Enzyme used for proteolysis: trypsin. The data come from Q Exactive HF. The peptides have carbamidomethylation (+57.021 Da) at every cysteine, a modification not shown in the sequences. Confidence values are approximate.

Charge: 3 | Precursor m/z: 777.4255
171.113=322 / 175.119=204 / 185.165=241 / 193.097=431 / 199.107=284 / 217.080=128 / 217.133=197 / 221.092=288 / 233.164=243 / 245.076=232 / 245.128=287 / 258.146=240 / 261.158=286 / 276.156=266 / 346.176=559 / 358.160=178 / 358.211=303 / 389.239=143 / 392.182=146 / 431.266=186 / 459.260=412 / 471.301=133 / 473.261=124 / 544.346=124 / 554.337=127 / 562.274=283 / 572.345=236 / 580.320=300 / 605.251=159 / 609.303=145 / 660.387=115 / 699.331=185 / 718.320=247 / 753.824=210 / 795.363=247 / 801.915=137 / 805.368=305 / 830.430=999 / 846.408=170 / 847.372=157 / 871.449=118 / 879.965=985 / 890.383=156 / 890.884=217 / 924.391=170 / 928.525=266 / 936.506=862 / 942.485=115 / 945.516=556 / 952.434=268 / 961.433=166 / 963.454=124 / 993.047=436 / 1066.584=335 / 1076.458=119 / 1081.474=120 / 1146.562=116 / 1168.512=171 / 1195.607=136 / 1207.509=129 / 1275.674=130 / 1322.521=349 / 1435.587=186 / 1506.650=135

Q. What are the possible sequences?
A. TPFLLVGTQVDLRDDVATIEK (secure, 99%)

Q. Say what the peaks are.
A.
  171.113 a2
  199.107 b2
  217.133 int PF-CO
  233.164 int FL-CO
  245.128 int PF
  258.146 y2-H2O
  261.158 int FL
  276.156 y2
  346.176 b3
  358.211 int PFL
  389.239 y3
  431.266 a4
  459.260 b4
  473.261 y4-NH3
  544.346 a5
  554.337 b5-H2O
  572.345 b5
  580.320 y10²⁺
  660.387 y6
  801.915 y14²⁺
  830.430 y15²⁺
  871.449 y16-NH3²⁺
  879.965 y16²⁺
  936.506 y17²⁺
  993.047 y18²⁺
  1066.584 y19²⁺

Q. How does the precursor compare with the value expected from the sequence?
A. theoretical_mz=777.4249; error=+0.7 ppm.